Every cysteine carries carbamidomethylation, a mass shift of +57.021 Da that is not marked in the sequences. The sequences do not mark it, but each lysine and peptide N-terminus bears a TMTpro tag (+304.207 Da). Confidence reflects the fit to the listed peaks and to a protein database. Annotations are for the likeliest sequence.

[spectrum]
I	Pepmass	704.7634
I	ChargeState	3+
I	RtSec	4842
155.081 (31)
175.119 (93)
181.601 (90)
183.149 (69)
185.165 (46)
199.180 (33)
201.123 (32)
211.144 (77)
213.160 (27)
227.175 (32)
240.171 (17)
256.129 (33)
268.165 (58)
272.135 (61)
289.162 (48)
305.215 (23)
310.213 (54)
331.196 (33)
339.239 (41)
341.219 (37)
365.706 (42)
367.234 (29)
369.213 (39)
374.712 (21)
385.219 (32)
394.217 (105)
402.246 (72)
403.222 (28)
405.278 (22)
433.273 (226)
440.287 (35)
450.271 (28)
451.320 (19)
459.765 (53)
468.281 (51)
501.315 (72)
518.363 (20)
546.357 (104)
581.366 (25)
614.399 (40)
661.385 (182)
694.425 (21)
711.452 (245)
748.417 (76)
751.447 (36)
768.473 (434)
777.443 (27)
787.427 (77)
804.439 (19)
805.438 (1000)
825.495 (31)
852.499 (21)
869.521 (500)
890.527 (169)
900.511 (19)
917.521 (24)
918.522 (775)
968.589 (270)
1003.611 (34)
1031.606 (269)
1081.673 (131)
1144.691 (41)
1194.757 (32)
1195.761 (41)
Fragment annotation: y_1+ at 175.12; y_2+ at 289.16; y_3+ at 402.25; y_4+ at 501.32; y_5+ at 614.40; y_6+ at 711.45; y_7+ at 768.47; y_8+ at 869.52; y_9+ at 968.59; y_10+ at 1081.67; y_11+ at 1194.76; b_1+ at 433.27; b_2+ at 546.36; b_3+ at 661.39; b_4+ at 748.42; b_5+ at 805.44; b_6+ at 918.52; b_7+ at 1031.61; b_8+ at 1144.69; y_2-NH3+ at 272.14; y_3-NH3+ at 385.22; y_6-NH3+ at 694.43; y_7-NH3+ at 751.45; y_8-NH3+ at 852.50; b_5-H2O+ at 787.43; b_6-H2O+ at 900.51; a_1+ at 405.28; a_2+ at 518.36; a_5+ at 777.44; a_6+ at 890.53; a_7+ at 1003.61; int GP at 155.08; int PL-CO at 183.15; int LV-CO at 185.17; int LL-CO at 199.18; int VT at 201.12; int PL at 211.14; int LV at 213.16; int LL at 227.18; int TGP at 256.13; int GPL at 268.17; int PLV at 310.21; int GPLV at 367.23; int TGPL at 369.21; int LVIN at 440.29; whole tag at 305.22; y_11+ 13C at 1195.76
Proposed sequence: QLDSGLLLVTGPLVINR (confidence 99%)
Elemental formula: C89[13C]7H167N23[15N]2O27
Error: +2.1 ppm
Backbone bonds with an ion: 16 of 16
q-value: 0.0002
Source protein: Large ribosomal subunit protein eL6 (Rpl6, P47911)
Neutral mass: 2111.268 Da
Order not shown by the fragments: none

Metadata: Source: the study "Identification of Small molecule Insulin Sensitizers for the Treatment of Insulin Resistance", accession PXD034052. The origin of the sample is Mus musculus. Reduction, alkylation, SP3 cleanup, trypsin/Lys-C digestion, TMTpro-16plex labelling, pooling, basic pH reverse-phase fractionation (24 fractions, 12 analysed), stage-tip desalting, LC-MS/MS on Orbitrap Eclipse. Sample details: multiplex: pooled TMTpro-16plex channels of mixed experimental conditions. Digestion enzyme: trypsin. Note that the data were acquired on Orbitrap Eclipse with HCD fragmentation.